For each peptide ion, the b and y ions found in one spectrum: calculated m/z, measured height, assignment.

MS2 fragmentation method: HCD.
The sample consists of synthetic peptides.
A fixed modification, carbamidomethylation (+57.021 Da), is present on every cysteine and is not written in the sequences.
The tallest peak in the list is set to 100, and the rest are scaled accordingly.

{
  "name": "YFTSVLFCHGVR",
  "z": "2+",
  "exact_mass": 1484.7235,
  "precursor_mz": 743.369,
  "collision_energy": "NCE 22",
  "msms": {"175.119": [11, "y1"],"311.139": [30, "b2"],"331.209": [8, "y3"],"412.187": [7, "b3"],"468.268": [10, "y4"],"537.779": [8, "y9 2+"],"588.303": [76, "y10 2+"],"598.287": [10, "b5"],"628.298": [22, "y5"],"661.837": [9, "y11 2+"],"775.367": [62, "y6"],"888.451": [100, "y7"],"987.519": [22, "y8"],"1074.551": [24, "y9"],"1175.599": [43, "y10"]}
}

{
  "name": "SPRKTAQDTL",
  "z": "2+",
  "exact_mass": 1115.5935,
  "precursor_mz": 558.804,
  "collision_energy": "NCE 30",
  "msms": {"132.102": [7, "y1"],"233.150": [30, "y2"],"341.193": [10, "b3"],"348.177": [7, "y3"],"385.219": [23, "b7 2+"],"442.733": [100, "b8 2+"],"469.288": [10, "b4"],"476.235": [13, "y4"],"493.257": [83, "b9 2+"],"515.288": [7, "y9 2+"],"570.336": [13, "b5"],"641.373": [20, "b6"],"769.432": [37, "b7"],"776.415": [3, "y7"],"884.458": [37, "b8"]}
}

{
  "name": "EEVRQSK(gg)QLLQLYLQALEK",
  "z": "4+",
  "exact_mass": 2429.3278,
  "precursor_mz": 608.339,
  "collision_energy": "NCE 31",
  "msms": {"147.113": [11, "y1"],"259.092": [6, "b2"],"276.155": [11, "y2"],"294.671": [2, "y5 2+"],"351.213": [7, "y6 2+"],"389.239": [14, "y3"],"432.745": [10, "y7 2+"],"442.577": [2, "b10 3+"],"460.277": [34, "y4"],"485.263": [4, "b11 3+"],"486.249": [3, "b7 2+"],"489.287": [2, "y8 2+"],"514.262": [3, "b4"],"550.278": [6, "b8 2+"],"588.335": [61, "y5"],"606.820": [12, "b9 2+"],"642.321": [3, "b5"],"663.362": [19, "b10 2+"],"701.419": [100, "y6"],"727.392": [34, "b11 2+"],"729.353": [7, "b6"],"783.934": [29, "b12 2+"],"864.483": [64, "y7"],"865.465": [37, "b13 2+"],"971.490": [4, "b7"],"977.567": [27, "y8"],"1099.549": [3, "b8"],"1105.625": [7, "y9"],"1212.633": [3, "b9"]}
}

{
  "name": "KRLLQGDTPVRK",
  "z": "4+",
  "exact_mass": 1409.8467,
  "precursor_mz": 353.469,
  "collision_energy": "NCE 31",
  "msms": {"147.113": [10, "y1"],"199.647": [2, "b3 2+"],"250.171": [53, "y4 2+"],"256.189": [8, "b4 2+"],"285.203": [5, "b2"],"300.695": [22, "y5 2+"],"303.214": [23, "y2"],"320.219": [2, "b5 2+"],"348.729": [5, "b6 2+"],"358.208": [1, "y6 2+"],"386.719": [9, "y7 2+"],"398.287": [3, "b3"],"402.282": [50, "y3"],"406.243": [22, "b7 2+"],"422.254": [2, "b11 3+"],"428.258": [5, "y11 3+"],"450.749": [3, "y8 2+"],"456.767": [3, "b8 2+"],"499.335": [100, "y4"],"511.371": [8, "b4"],"600.383": [8, "y5"],"639.430": [2, "b5"],"696.452": [2, "b6"],"715.410": [2, "y6"],"772.431": [4, "y7"],"811.478": [3, "b7"]}
}

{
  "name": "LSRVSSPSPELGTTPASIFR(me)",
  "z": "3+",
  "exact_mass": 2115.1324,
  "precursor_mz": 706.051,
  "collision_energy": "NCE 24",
  "msms": {"201.123": [2, "b2"],"352.708": [28, "y6 2+"],"403.232": [9, "y7 2+"],"456.251": [2, "b9 2+"],"520.772": [33, "b10 2+"],"536.319": [2, "y4"],"538.809": [6, "y10 2+"],"577.314": [35, "b11 2+"],"605.825": [21, "b12 2+"],"607.356": [2, "y5"],"630.357": [6, "b6"],"651.856": [29, "y12 2+"],"656.349": [16, "b13 2+"],"704.409": [100, "y6"],"706.873": [24, "b14 2+"],"743.899": [5, "y14 2+"],"805.457": [25, "y7"],"814.442": [35, "b8"],"906.504": [20, "y8"],"963.526": [45, "y9"],"964.510": [17, "b19 2+"],"1040.537": [20, "b10"],"1076.610": [8, "y10"],"1153.621": [7, "b11"],"1205.652": [2, "y11"],"1210.643": [5, "b12"],"1412.738": [6, "b14"]}
}

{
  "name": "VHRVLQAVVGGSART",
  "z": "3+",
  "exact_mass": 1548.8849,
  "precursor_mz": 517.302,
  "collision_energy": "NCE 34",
  "msms": {"120.066": [1, "y1"],"237.135": [5, "b2"],"276.167": [1, "y2"],"303.198": [4, "b5 2+"],"324.177": [2, "y7 2+"],"347.204": [2, "y3"],"367.227": [53, "b6 2+"],"393.236": [4, "b3"],"402.746": [79, "b7 2+"],"434.236": [3, "y4"],"452.280": [16, "b8 2+"],"491.257": [15, "y5"],"492.304": [2, "b4"],"548.279": [100, "y6"],"605.388": [8, "b5"],"647.347": [72, "y7"],"657.386": [5, "y13 2+"],"725.916": [3, "y14 2+"],"733.447": [11, "b6"],"746.416": [9, "y8"],"804.484": [34, "b7"],"817.453": [6, "y9"],"903.552": [14, "b8"]}
}

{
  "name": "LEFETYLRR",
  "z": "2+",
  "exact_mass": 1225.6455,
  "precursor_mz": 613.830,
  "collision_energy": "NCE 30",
  "msms": {"175.119": [48, "y1"],"243.134": [38, "b2"],"354.711": [22, "y5 2+"],"390.202": [6, "b3"],"419.233": [6, "y6 2+"],"492.767": [100, "y7 2+"],"557.288": [16, "y8 2+"],"708.415": [8, "y5"],"837.458": [10, "y6"],"984.526": [15, "y7"],"1052.541": [23, "b8"]}
}

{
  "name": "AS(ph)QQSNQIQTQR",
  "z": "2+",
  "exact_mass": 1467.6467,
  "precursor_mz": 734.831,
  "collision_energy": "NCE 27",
  "msms": {"175.119": [21, "y1"],"303.178": [22, "y2"],"404.225": [76, "y3"],"495.160": [3, "b4"],"532.284": [100, "y4"],"551.784": [10, "y9 2+"],"615.813": [5, "y10 2+"],"645.368": [53, "y5"],"773.426": [33, "y6"],"824.293": [2, "b7"],"887.469": [43, "y7"],"937.378": [2, "b8"],"974.501": [87, "y8"],"1102.560": [32, "y9"]}
}

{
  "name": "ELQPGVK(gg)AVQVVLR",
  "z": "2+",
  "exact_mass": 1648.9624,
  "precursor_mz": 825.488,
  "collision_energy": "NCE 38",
  "msms": {"175.119": [22, "y1"],"243.134": [7, "b2"],"288.203": [8, "y2"],"371.193": [4, "b3"],"387.271": [9, "y3"],"486.340": [7, "y4"],"513.825": [4, "y8 2+"],"614.398": [21, "y5"],"640.396": [41, "y11 2+"],"713.467": [26, "y6"],"784.504": [62, "y7"],"1026.642": [50, "y8"],"1125.710": [10, "y9"],"1182.732": [31, "y10"],"1279.784": [100, "y11"]}
}

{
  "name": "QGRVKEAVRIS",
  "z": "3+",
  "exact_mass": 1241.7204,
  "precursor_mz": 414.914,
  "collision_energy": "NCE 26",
  "msms": {"349.701": [14, "b6 2+"],"375.235": [29, "y3"],"441.257": [14, "b4"],"474.303": [36, "y4"],"545.341": [100, "y5"],"557.838": [57, "y10 2+"],"569.352": [21, "b5"],"674.383": [64, "y6"]}
}

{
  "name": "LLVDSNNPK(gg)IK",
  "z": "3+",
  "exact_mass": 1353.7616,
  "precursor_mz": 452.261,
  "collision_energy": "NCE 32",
  "msms": {"147.113": [23, "y1"],"227.175": [46, "b2"],"260.197": [21, "y2"],"300.197": [25, "y4 2+"],"326.244": [3, "b3"],"441.271": [4, "b4"],"502.335": [17, "y3"],"599.388": [100, "y4"],"713.430": [14, "y5"],"827.473": [7, "y6"],"914.505": [17, "y7"],"1029.532": [26, "y8"]}
}

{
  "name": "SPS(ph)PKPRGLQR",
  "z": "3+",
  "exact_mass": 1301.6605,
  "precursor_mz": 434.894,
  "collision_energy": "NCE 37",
  "msms": {"175.119": [19, "y1"],"185.092": [14, "b2"],"303.178": [2, "y2"],"315.196": [2, "y5 2+"],"363.722": [64, "y6 2+"],"416.262": [1, "y3"],"427.770": [12, "y7 2+"],"473.283": [10, "y4"],"476.296": [100, "y8 2+"],"726.437": [3, "y6"]}
}

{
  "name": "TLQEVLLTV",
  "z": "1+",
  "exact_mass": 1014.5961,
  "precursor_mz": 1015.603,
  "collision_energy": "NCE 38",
  "msms": {"215.139": [68, "b2"],"219.134": [8, "y2"],"343.198": [68, "b3"],"472.240": [100, "b4"],"571.309": [17, "b5"],"684.393": [5, "b6"]}
}

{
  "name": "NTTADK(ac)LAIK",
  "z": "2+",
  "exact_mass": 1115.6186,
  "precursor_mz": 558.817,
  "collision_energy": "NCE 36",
  "msms": {"147.113": [51, "y1"],"216.098": [59, "b2"],"260.197": [32, "y2"],"317.146": [2, "b3"],"331.234": [52, "y3"],"400.747": [4, "y7 2+"],"444.318": [36, "y4"],"614.424": [41, "y5"],"729.451": [70, "y6"],"800.488": [100, "y7"],"901.535": [72, "y8"],"1002.583": [4, "y9"]}
}